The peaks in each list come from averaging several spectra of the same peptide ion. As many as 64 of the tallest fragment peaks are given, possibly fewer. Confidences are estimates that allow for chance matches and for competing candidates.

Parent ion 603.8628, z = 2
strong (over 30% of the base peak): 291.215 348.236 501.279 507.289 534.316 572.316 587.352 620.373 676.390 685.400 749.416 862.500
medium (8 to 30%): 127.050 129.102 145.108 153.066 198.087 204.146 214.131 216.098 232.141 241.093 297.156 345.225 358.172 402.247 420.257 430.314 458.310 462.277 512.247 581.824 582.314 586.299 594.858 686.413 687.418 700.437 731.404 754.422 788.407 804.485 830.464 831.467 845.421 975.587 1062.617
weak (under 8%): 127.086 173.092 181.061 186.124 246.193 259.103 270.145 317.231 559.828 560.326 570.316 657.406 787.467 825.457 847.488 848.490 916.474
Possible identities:
1) (+144.10)-SILELSEK(+144.10), probability 99%
PTMs: an iTRAQ 4-plex tag on the N-terminus and an iTRAQ 4-plex tag on K8
Formula: C48[13C]6H95N11[15N]2O17
Monoisotopic mass: 1205.7111 Da
Explained intensity: 41%
Stretches of unproven order: none
Annotation:
m/z 291.22: y_1
m/z 420.26: y_2
m/z 507.29: y_3
m/z 620.37: y_4
m/z 749.42: y_5
m/z 862.50: y_6
m/z 975.59: y_7
m/z 232.14: b_1
m/z 345.23: b_2
m/z 458.31: b_3
m/z 587.35: b_4
m/z 700.44: b_5
m/z 787.47: b_6
m/z 402.25: y_2-H2O
m/z 731.40: y_5-H2O
m/z 204.15: a_1
m/z 317.23: a_2
m/z 430.31: a_3
m/z 594.86: prec-H2O²⁺
m/z 145.11: tag ion

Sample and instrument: Sample species: Plasmodium falciparum. Fragment ions were generated by HCD.